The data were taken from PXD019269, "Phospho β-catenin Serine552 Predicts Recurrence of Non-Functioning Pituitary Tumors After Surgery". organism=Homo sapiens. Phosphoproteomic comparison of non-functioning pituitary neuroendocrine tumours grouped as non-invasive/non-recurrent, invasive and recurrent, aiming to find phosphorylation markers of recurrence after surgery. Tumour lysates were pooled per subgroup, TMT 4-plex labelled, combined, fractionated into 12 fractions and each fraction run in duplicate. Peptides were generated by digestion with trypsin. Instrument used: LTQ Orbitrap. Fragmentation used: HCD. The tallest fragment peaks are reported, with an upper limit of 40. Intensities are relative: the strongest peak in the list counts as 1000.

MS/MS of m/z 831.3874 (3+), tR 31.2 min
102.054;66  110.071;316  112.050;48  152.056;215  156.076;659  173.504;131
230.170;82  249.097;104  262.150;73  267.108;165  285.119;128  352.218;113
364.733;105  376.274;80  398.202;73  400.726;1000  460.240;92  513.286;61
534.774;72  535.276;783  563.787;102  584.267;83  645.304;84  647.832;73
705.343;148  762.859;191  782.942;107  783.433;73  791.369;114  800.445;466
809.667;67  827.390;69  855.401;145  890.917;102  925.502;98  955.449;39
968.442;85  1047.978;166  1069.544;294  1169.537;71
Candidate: (+229.16)-LREGDGPDGPADDGAGAQADLEH
Match confidence: 0.99
Other candidates: none in contention
Modified residues: a TMT 6/10/11-plex tag on the N-terminus | Molecular formula: C99[13C]4H159N30[15N]O41 | Precursor mass error: -0.4 ppm | Intensity explained: 75% | From protein: Pro-opiomelanocortin (POMC, P01189) | Location: 185-207 | Peptide ends: one end was not made by the enzyme
Assigned peaks:
400.73 b5^2
535.28 b8^2
156.08 y1
800.45 b5
110.07 Imm-H
1069.54 b8
762.86 b13^2
1047.98 b20^2
267.11 y2-H2O
705.34 b12^2
855.40 b16^2
285.12 y2
791.37 b14^2
563.79 b9^2
890.92 b17^2
968.44 y10
584.27 y5
230.17 intact tag
647.83 b11^2
398.20 y3
102.05 Imm-E